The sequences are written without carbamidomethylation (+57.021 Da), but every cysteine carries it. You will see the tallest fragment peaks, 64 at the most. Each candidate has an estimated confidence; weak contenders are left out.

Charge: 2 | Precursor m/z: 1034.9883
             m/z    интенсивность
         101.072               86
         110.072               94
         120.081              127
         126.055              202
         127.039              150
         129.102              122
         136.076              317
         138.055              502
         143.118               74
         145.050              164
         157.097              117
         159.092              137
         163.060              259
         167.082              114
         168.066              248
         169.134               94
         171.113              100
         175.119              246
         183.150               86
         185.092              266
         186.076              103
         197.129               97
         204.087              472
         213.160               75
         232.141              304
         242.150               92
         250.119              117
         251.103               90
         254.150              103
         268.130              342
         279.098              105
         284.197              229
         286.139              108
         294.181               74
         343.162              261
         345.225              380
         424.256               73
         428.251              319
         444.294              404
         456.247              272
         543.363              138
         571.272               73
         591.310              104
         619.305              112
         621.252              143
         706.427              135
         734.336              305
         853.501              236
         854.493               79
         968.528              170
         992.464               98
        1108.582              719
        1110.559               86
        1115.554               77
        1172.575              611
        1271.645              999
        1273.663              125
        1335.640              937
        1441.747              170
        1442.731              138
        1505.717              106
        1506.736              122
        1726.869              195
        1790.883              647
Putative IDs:
  YDPSTGIYGM[+15.9949]DFYVVLGR | 0.99
Calculated mass: 2067.9612 Da
Mass error: +0.4 ppm
Source protein: Large ribosomal subunit protein uL5 (Tb09.160.5580, Q38EI9)
Labelled peaks: 120.081 immonium F | 136.076 immonium Y | 175.119 y(1)+ | 232.141 y(2)+ | 251.103 a(2)+ | 268.130 int. PST-H2O | 279.098 b(2)+ | 286.139 int. PST | 343.162 int. PSTG | 345.225 y(3)+ | 444.294 y(4)+ | 456.247 int. PSTGI | 543.363 y(5)+ | 619.305 int. PSTGIY | 621.252 b(6)+ | 706.427 y(6)+ | 734.336 b(7)+ | 853.501 y(7)+ | 968.528 y(8)+ | 1108.582 y(10)-CH4SO+ | 1115.554 y(9)+ | 1172.575 y(10)+ | 1271.645 y(11)-CH4SO+ | 1335.640 y(11)+ | 1441.747 y(13)-CH4SO+ | 1790.883 y(16)+

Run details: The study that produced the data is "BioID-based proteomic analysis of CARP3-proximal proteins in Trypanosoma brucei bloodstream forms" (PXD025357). The sample was sourced from Trypanosoma brucei. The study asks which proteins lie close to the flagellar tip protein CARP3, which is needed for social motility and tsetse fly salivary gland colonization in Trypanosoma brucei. Sample details: material: cells; time: bloodstream form. Digestion: trypsin. Tandem mass spectra were obtained on Q Exactive. These are deconvoluted peaks, so an ion of higher charge, the precursor included, can appear at its 1+ m/z.